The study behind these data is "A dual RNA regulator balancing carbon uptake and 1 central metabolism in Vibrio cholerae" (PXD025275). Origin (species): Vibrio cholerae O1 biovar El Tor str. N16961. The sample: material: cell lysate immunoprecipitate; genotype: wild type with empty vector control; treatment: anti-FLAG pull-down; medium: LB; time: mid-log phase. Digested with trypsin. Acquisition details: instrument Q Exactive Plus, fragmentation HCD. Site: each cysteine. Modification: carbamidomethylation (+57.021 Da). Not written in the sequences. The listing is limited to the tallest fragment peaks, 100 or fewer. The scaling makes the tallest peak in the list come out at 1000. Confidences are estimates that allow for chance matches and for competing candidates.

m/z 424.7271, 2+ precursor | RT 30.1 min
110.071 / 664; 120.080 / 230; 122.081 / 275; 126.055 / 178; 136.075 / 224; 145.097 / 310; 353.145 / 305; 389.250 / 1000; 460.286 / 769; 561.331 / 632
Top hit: ESATALTR [strong, 90%]
Modifications: none
Calculated monoisotopic mass: 847.4399 Da
Share of listed intensity explained: 52%
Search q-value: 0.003
Order taken from the database: E1-A3, L6-R8
Annotated peaks: 389.250 [y3], 460.286 [y4], 561.331 [y5]